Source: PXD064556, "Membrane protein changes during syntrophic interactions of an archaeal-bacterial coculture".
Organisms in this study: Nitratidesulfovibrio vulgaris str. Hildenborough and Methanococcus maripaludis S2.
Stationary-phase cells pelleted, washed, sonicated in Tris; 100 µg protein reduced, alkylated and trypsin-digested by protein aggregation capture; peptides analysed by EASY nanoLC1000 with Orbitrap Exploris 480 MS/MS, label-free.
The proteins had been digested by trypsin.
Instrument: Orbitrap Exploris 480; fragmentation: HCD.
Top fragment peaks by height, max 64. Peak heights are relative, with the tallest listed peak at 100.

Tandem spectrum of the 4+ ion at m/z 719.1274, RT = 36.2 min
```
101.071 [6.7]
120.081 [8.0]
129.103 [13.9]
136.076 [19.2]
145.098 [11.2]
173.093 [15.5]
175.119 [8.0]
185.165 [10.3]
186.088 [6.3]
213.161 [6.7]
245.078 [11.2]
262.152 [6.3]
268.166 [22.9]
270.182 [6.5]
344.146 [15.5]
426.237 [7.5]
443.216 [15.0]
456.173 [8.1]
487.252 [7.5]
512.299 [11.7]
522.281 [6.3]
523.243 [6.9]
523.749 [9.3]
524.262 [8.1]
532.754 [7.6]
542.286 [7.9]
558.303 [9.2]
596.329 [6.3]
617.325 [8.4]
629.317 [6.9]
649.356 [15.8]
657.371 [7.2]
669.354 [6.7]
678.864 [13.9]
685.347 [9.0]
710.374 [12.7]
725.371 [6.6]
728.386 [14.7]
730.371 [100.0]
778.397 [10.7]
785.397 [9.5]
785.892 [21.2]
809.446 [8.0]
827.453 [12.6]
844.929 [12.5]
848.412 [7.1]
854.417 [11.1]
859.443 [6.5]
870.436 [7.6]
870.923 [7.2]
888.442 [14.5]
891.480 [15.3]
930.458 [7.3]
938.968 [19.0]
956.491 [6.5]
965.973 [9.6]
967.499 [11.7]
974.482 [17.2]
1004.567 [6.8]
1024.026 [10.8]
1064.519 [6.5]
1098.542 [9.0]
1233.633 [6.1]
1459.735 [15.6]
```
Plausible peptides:
1. ATLVDEVVVATSTQPENDILEHHLSR: almost certain, 99%
Modifications: none; Formula: C123H201N35O44; Precursor mass error: +8.3 ppm; Share of listed intensity explained: 69%; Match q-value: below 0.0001; Protein: Spore coat polysaccharide biosynthesis protein spsF (spsF, Q72F64); Protein positions: 40-65; Order not shown by the fragments: A1-T2, L3-E6, T13-Q14, P15-E16, N17-D18, H23-L24
Peak assignments: immonium Q 101.071, a2 145.098, b2 173.093, y1 175.119, int. LV-CO 185.165, int. LV 213.161, int. DE 245.078, y2 262.152, b3-H2O 268.166, int. VVA 270.182, int. VDE 344.146, int. VDEV 443.216, int. PEND 456.173, y12+++ 487.252, y4 512.299, y10++ 617.325, b6 629.317, y5 649.356, b7-H2O 710.374, b7 728.386, y12++ 730.371, y6 778.397, y13-H2O++ 785.397, y13-NH3++ 785.892, b8-H2O 809.446, b8 827.453, y14++ 844.929, y15++ 888.442, y7 891.480, y16-NH3++ 930.458, y16++ 938.968, y17-NH3++ 965.973, y17++ 974.482, y8 1004.567, y18++ 1024.026, y10 1233.633, y12 1459.735